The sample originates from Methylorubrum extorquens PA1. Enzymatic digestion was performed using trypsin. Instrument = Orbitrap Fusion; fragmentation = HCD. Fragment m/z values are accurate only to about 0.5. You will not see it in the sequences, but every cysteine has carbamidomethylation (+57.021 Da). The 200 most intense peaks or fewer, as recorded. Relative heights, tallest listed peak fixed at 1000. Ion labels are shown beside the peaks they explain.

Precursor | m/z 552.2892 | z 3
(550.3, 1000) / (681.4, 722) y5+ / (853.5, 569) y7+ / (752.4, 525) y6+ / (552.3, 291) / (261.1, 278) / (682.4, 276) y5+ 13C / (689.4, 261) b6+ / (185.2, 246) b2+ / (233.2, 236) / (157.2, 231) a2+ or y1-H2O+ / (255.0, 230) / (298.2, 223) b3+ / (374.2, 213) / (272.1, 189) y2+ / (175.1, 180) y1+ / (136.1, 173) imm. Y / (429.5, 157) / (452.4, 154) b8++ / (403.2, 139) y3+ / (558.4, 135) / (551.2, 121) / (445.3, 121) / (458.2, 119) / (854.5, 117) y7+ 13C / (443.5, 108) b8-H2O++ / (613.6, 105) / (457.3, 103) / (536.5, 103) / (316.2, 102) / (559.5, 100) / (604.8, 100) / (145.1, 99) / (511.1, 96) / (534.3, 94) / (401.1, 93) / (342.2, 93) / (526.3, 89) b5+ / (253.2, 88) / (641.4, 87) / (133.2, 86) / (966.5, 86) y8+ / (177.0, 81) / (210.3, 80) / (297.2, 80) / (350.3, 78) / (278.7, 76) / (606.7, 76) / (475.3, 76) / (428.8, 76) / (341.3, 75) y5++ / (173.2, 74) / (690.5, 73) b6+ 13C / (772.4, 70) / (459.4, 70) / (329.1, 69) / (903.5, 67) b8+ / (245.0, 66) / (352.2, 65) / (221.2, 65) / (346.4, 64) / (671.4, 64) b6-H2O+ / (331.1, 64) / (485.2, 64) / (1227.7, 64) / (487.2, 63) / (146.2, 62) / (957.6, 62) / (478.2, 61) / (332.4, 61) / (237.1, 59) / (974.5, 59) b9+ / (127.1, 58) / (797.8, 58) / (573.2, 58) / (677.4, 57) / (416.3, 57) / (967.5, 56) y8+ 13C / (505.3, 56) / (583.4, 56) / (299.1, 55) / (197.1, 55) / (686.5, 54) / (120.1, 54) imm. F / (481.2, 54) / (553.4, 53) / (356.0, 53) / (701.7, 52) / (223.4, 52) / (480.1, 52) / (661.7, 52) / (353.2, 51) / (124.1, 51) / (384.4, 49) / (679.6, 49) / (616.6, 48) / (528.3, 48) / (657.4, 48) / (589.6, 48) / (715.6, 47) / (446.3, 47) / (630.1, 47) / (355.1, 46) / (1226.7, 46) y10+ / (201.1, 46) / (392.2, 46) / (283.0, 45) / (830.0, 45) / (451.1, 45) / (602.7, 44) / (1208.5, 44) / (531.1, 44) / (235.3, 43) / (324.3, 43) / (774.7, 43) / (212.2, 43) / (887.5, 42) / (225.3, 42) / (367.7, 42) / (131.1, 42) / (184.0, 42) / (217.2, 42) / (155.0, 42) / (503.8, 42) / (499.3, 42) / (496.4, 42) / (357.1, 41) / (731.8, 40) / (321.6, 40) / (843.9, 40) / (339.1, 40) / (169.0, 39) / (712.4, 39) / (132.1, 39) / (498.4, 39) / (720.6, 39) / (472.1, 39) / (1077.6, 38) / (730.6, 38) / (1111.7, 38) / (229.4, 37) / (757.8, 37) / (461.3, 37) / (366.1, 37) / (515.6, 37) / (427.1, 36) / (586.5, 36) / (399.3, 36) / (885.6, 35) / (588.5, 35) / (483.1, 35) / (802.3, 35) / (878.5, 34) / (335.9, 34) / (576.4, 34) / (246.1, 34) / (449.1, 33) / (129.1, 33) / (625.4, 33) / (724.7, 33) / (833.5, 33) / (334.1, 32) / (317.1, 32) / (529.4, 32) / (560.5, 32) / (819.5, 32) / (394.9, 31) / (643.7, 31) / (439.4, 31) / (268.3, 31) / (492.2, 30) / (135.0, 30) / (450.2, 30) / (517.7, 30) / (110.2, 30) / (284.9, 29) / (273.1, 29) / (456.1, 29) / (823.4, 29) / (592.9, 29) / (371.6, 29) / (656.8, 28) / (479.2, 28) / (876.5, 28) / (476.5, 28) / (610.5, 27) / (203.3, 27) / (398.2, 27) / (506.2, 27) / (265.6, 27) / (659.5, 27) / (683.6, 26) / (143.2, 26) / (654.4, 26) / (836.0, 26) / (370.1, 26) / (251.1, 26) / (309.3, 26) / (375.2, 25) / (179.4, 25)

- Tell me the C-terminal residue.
  Arginine (R)

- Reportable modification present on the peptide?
  None to report.

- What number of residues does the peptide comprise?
  It contains 14 residues.

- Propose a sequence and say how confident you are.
  LALMPYITAMFMPR
Assignment confidence: confident, 98%

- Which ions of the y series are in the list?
  y1, y2, y3, y5, y6, y7, y8 and y10.

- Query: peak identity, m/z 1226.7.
  Ion y10+ is the peak at m/z 1226.7: the last 10 residues (PYITAMFMPR), charge 1+.

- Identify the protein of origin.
  Oleate hydratase (KEC54_06770, A0AAX3WIR8), residues 496 to 509 (other genes whose proteins hold it: 1).

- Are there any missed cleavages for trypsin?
  It has none.